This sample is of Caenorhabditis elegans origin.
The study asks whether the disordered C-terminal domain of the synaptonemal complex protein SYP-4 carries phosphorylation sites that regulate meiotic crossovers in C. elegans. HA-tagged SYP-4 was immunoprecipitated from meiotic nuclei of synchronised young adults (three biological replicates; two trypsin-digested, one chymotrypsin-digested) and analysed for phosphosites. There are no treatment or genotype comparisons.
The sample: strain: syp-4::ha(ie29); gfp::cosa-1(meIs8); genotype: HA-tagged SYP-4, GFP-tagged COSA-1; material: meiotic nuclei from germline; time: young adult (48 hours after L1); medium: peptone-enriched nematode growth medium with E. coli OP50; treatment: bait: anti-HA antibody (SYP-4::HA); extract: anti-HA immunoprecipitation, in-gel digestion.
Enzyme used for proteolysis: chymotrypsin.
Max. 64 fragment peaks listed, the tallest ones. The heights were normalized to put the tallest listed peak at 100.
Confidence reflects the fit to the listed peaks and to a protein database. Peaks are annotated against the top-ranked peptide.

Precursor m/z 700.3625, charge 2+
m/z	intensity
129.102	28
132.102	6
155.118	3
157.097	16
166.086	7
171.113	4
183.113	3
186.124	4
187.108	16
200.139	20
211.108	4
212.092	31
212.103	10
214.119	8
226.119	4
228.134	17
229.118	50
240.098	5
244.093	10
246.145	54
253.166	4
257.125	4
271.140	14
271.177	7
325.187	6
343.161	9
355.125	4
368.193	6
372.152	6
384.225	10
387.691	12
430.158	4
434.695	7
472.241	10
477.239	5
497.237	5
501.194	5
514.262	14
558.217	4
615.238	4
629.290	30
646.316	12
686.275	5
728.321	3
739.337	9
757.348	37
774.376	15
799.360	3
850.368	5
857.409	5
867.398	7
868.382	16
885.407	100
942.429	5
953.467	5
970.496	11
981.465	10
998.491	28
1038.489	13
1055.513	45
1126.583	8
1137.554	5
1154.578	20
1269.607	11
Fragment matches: 132.102 is y1, 246.145 is y2, 200.139 is b2, 271.177 is b3, 514.262 is b5, 629.290 is b6, 757.348 is b7, 885.407 is b8, 998.491 is b9, 1055.513 is b10, 1154.578 is b11, 228.134 is y2-18, 229.118 is y2-17, 384.225 is y4-18, 183.113 is b2-17, 253.166 is b3-18, 368.193 is b4-17, 497.237 is b5-17, 739.337 is b7-18, 867.398 is b8-18, 868.382 is b8-17, 434.695 is b8-17^2, 981.465 is b9-17, 1038.489 is b10-17, 1137.554 is b11-17, 857.409 is a8, 970.496 is a9, 1126.583 is a11, 129.102 is GV-28 internal, 157.097 is GV internal, 171.113 is IG internal, 186.124 is VN-28 internal, 214.119 is VN internal, 244.093 is NE internal, 257.125 is QQ internal, 271.140 is GVN internal, 372.152 is DQQ internal, 430.158 is ANED internal, 501.194 is EDQQ internal
Proposed peptide: KAANEDQQIGVNI
Conf.: 99%
Competing matches: none found
Elemental formula: C58H98N18O22 | Matched intensity: 76% | Protein match: Chaperonin homolog Hsp-60, mitochondrial (hsp-60, P50140) | Residues: 446-458 | Order not shown by the fragments: K1-A2, N4-E5